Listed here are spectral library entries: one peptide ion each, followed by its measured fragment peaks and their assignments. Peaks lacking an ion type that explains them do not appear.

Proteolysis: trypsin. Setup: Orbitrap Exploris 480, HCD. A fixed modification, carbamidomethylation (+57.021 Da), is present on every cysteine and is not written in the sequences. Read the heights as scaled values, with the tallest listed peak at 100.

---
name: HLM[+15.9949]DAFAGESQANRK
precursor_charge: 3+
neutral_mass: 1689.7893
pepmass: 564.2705
moz: [110.071, 120.081, 129.066, 129.102, 130.086, 147.113, 159.076, 187.071, 191.118, 216.098, 219.113, 223.155, 251.151, 257.111, 258.109, 263.070, 292.629, 300.166, 303.214, 308.680, 334.106, 352.196, 366.163, 376.153, 398.186, 400.229, 401.681, 407.712, 416.718, 417.256, 430.191, 436.223, 436.719, 445.228, 449.212, 471.268, 471.742, 480.746, 488.294, 513.212, 520.251, 542.938, 554.281, 556.254, 558.265, 566.235, 584.249, 589.798, 599.325, 616.352, 667.319, 686.361, 688.830, 689.334, 703.320, 703.385, 720.829, 731.317, 738.355, 745.373, 777.372, 795.378, 802.354, 832.429, 859.375, 871.438, 872.427, 889.447, 924.420, 942.477, 943.465, 960.487, 988.413, 1107.553]
intensity: [75, 100, 8, 14, 5, 11, 8, 21, 5, 8, 4, 34, 39, 6, 8, 8, 14, 10, 5, 5, 10, 32, 6, 4, 4, 4, 10, 7, 8, 19, 4, 5, 4, 20, 6, 6, 4, 16, 61, 39, 16, 14, 5, 10, 6, 5, 90, 5, 13, 39, 21, 16, 10, 11, 12, 89, 7, 77, 9, 7, 4, 13, 24, 19, 30, 11, 14, 75, 7, 5, 7, 39, 8, 11]
assignment: ["imm H", "imm F", "internal AG", "y1-H2O", "y1-NH3", "y1", "internal DA-CO", "internal DA", "internal AF-CO", "internal SQ", "internal AF", "a2", "b2", "b4²⁺", "internal AGE", "internal M[+15.9949]D", "b5²⁺", "y5-NH3²⁺", "y2", "y5²⁺", "internal M[+15.9949]DA", "y6²⁺", "b6²⁺", "internal LM[+15.9949]D", "b3", "y3-NH3", "b7²⁺", "y7-H2O²⁺", "y7²⁺", "y3", "b8²⁺", "y8-H2O²⁺", "y8-NH3²⁺", "y8²⁺", "b4-CH4SO", "y4-NH3", "y9-H2O²⁺", "y9²⁺", "y4", "b4", "b5-CH4SO", "prec-CH4SO³⁺", "y10²⁺", "a5", "prec-H2O³⁺", "b5-H2O", "b5", "y11²⁺", "y5-NH3", "y5", "b6-CH4SO", "y6-NH3", "y13-CH4SO²⁺", "y13-CH4SO²⁺ M+1", "a6", "y6", "y13²⁺", "b6", "b7-CH4SO", "y14-CH4SO²⁺", "y14²⁺", "b8-CH4SO", "b7", "y7", "b8", "y8-H2O", "y8-NH3", "y8", "b9-CH4SO", "y9-H2O", "y9-NH3", "y9", "b9", "y10"]
Estimated confidence: high, 99%

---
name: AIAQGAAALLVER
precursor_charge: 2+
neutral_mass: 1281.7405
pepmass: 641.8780
moz: [129.066, 157.133, 175.119, 185.128, 186.088, 200.103, 256.166, 257.125, 271.140, 298.213, 304.161, 313.187, 328.162, 384.224, 403.230, 424.219, 495.254, 505.293, 512.282, 516.314, 629.398, 700.435, 771.471, 842.508, 899.530, 1010.563, 1027.589, 1081.605, 1098.626]
intensity: [3, 57, 16, 42, 3, 20, 9, 10, 4, 4, 6, 4, 4, 4, 7, 2, 3, 15, 2, 14, 18, 27, 39, 21, 100, 12, 24, 3, 38]
assignment: ["internal GA", "a2", "y1", "b2", "internal QG", "internal AQ", "b3", "internal AQG", "internal GAAA", "internal ALL", "y2", "internal IAQ", "internal AQGA", "b4", "y3", "b5-NH3", "b6-NH3", "y10-H2O²⁺", "b6", "y4", "y5", "y6", "y7", "y8", "y9", "y10-NH3", "y10", "y11-NH3", "y11"]
Estimated confidence: high, 99%

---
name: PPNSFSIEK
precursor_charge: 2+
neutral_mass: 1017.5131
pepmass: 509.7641
moz: [120.081, 129.102, 130.086, 147.113, 167.118, 173.129, 184.108, 195.113, 201.123, 202.083, 212.103, 258.146, 276.156, 281.124, 299.135, 309.156, 368.193, 378.177, 389.240, 396.188, 436.181, 446.202, 452.232, 452.726, 461.237, 476.271, 500.760, 525.245, 533.236, 543.257, 602.294, 612.277, 623.341, 630.288, 646.319, 710.371, 715.377, 725.361, 743.372, 806.404, 807.393, 824.414, 844.415, 855.389, 872.413, 903.455, 921.467]
intensity: [17, 100, 64, 81, 6, 10, 7, 8, 5, 3, 21, 43, 28, 4, 12, 11, 3, 4, 7, 11, 4, 6, 7, 13, 64, 21, 5, 8, 10, 16, 8, 28, 10, 59, 5, 34, 25, 19, 26, 5, 6, 50, 9, 4, 19, 9, 95]
assignment: ["imm F", "y1-H2O", "y1-NH3", "y1", "a2", "internal SI-CO", "internal PN-CO", "b2", "internal SI", "internal NS", "internal PN", "y2-H2O", "y2", "internal PNS-H2O", "internal PNS", "b3", "a4", "b4-H2O", "y3", "b4", "internal NSFS", "internal PNSF", "y8-H2O²⁺", "y8-NH3²⁺", "y8²⁺", "y4", "prec-H2O²⁺", "b5-H2O", "internal PNSFS", "b5", "a6", "b6-H2O", "y5", "b6", "internal PNSFSI", "y6", "a7", "b7-H2O", "b7", "y7-H2O", "y7-NH3", "y7", "a8", "b8-NH3", "b8", "y8-H2O", "y8"]
Estimated confidence: high, 99%

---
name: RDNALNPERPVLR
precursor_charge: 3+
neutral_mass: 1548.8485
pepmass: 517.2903
moz: [112.087, 157.108, 158.092, 169.134, 175.119, 197.128, 228.135, 255.108, 271.177, 272.135, 320.716, 386.178, 425.251, 429.220, 433.764, 440.187, 457.215, 482.273, 484.324, 511.289, 511.614, 525.260, 533.774, 542.305, 547.328, 547.827, 553.272, 570.299, 582.843, 623.397, 631.834, 639.867, 656.346, 667.313, 679.862, 684.342, 688.376, 697.381, 752.440, 849.493, 882.440, 910.439, 963.537]
intensity: [8, 6, 8, 7, 57, 4, 3, 4, 3, 11, 17, 10, 23, 6, 11, 5, 43, 6, 40, 7, 100, 4, 11, 8, 4, 4, 5, 29, 8, 13, 15, 26, 5, 8, 5, 37, 25, 29, 9, 33, 5, 8, 9]
assignment: ["imm R-NH3", "y1-H2O", "y1-NH3", "internal PV-CO", "y1", "internal PV", "internal LN", "b2-NH3", "y2-NH3", "b2", "y5²⁺", "b3", "y7-NH3²⁺", "a4", "y7²⁺", "b4-NH3", "b4", "y8-NH3²⁺", "y4", "prec-H2O³⁺", "prec-NH3³⁺", "b9-NH3²⁺", "b9²⁺", "a5", "y9²⁺", "y9²⁺ M+1", "b5-NH3", "b5", "y10²⁺", "y5-NH3", "b11²⁺", "y11²⁺", "a6", "b6-NH3", "b12-NH3²⁺", "b6", "b12²⁺", "y12²⁺", "y6-NH3", "y7-NH3", "a8", "b8", "y8-NH3"]
Estimated confidence: high, 99%

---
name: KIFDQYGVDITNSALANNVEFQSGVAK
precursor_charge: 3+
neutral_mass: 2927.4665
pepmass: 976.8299
moz: [120.081, 129.102, 130.086, 136.076, 147.113, 157.133, 159.076, 184.072, 185.129, 186.087, 200.139, 201.123, 202.082, 216.098, 218.150, 229.093, 229.118, 233.165, 244.093, 261.160, 272.124, 273.119, 285.120, 303.130, 312.156, 328.161, 330.165, 374.240, 376.187, 391.162, 435.188, 461.272, 504.282, 533.764, 572.306, 589.326, 632.339, 640.829, 732.364, 736.399, 741.367, 768.377, 795.405, 847.428, 852.424, 865.439, 951.493, 964.510, 1061.532, 1066.520, 1078.547, 1079.549, 1175.569, 1179.605, 1192.600, 1246.611, 1262.649, 1263.634, 1280.652, 1359.702, 1376.715, 1447.753, 1552.766]
intensity: [39, 68, 14, 31, 32, 8, 9, 10, 10, 8, 13, 45, 14, 19, 38, 10, 13, 24, 16, 15, 11, 9, 26, 12, 11, 10, 9, 23, 12, 14, 10, 45, 15, 10, 10, 20, 10, 15, 30, 49, 23, 11, 22, 10, 11, 79, 39, 37, 9, 58, 81, 100, 14, 44, 68, 19, 9, 69, 24, 9, 30, 8, 11]
assignment: ["imm F", "y1-H2O", "y1-NH3", "imm Y", "y1", "internal AL-CO", "internal SA", "internal NS-H2O", "internal AL", "internal AN", "y2-H2O", "y2-NH3", "internal NS", "internal TN", "y2", "internal NN", "internal DI", "internal IF-CO", "internal DQ", "internal IF", "internal GVD", "internal NSA", "internal TNS-H2O", "internal TNS", "internal DIT-H2O", "internal NNV", "internal DIT", "y4", "internal IFD", "internal FDQ", "internal YGVD", "y5", "b4", "b9²⁺", "y6-NH3", "y6", "b5", "b11²⁺", "b13-H2O²⁺", "y7", "b13²⁺", "b14-NH3²⁺", "b6", "y8-H2O", "b7", "y8", "b8", "y9", "y10-NH3", "b9", "y10", "y10 M+1", "y11-NH3", "b10", "y11", "y12-NH3", "b11-H2O", "y12", "b11", "y13-NH3", "y13", "y14", "b14"]
Estimated confidence: high, 99%